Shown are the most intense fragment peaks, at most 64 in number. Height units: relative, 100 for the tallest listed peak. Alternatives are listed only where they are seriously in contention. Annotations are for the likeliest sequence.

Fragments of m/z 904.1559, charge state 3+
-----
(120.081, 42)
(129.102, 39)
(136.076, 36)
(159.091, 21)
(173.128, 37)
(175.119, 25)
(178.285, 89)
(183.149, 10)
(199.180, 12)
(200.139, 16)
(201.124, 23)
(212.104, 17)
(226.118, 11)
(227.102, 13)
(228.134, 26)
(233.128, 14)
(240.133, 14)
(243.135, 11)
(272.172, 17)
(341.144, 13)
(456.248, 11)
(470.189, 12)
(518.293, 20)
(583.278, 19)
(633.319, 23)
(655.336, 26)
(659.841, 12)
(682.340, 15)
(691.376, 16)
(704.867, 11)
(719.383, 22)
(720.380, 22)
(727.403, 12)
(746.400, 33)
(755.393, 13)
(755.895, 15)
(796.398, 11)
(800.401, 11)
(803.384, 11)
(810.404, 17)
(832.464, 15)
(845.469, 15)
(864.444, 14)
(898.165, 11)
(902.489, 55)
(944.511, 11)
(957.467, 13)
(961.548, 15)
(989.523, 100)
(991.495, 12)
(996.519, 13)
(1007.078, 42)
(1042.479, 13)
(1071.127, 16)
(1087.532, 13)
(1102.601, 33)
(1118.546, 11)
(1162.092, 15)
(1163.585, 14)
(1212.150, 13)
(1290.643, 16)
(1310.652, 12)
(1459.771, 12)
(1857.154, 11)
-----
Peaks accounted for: 175.119 y_1, 518.293 y_4, 633.319 y_5, 746.400 y_6, 845.469 y_7, 902.489 y_8, 989.523 y_9, 1102.601 y_10, 1459.771 y_13, 201.124 b_2, 755.393 b_13++, 1212.150 b_22++, 864.444 b_8-H2O, 173.128 a_2, 898.165 p-H2O+++, 341.144 int PNE, 470.189 int PNEE, 682.340 int PNEEIV, 755.895 b_13++ 13C
Top candidate: SLPNEEIVQKIEEVLSGVLDTELR (0.99)
Mods: none | Formula: C118H200N30O42 | Precursor error: +0.8 ppm | Intensity explained: 37% | Bond coverage: 12 of 23 | Organism: Mus musculus | Stretches of unproven order: S1-L2, P3-I11, T21-E22

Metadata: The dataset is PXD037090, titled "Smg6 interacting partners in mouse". The sample comes from Mus musculus. Digested with trypsin. Acquisition: HCD on LTQ Orbitrap Elite.